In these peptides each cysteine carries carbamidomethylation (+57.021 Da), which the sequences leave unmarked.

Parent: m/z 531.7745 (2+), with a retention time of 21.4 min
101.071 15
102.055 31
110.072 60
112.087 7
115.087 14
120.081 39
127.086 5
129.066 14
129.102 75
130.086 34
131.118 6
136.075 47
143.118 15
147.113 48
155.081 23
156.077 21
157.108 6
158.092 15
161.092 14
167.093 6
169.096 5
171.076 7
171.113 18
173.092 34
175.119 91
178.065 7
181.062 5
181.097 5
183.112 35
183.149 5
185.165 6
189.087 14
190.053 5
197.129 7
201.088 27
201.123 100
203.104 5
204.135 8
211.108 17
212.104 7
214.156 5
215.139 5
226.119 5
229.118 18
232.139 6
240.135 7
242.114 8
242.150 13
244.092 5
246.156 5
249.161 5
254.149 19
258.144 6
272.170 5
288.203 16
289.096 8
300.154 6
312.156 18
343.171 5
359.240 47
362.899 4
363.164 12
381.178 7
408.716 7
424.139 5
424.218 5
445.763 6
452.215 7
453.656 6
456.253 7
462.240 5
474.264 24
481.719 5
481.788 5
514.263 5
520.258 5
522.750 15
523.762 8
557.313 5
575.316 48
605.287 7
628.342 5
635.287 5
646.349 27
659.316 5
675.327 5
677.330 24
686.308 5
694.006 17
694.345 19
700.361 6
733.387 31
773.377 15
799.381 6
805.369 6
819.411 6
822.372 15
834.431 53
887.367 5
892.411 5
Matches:
* EVTSATN(deam)ALR, 0.99
PTMs: deamidation on N7
Elemental formula: C43H75N13O18
Precursor error: -0.8 ppm
Matched intensity: 36%
Cleavages seen: 8 of 9
Stretches of unproven order: E1-V2
Annotated peaks: 102.055 a1, 112.087 immonium R-NH3, 157.108 y1-H2O, 158.092 y1-NH3, 175.119 y1, 201.123 a2, 211.108 b2-H2O, 229.118 b2, 288.203 y2, 300.154 int(N(deam)AL), 312.156 b3-H2O, 359.240 y3, 408.716 y8-H2O++, 456.253 y4-H2O, 474.264 y4, 575.316 y5, 628.342 y6-H2O, 646.349 y6, 733.387 y7, 834.431 y8

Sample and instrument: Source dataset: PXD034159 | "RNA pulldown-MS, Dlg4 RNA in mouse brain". Sample: Mus musculus. Experimental condition: material: brain lysate; extract: RNA pulldown eluate (biotin elution). Digestion: trypsin. Recorded on Q Exactive HF.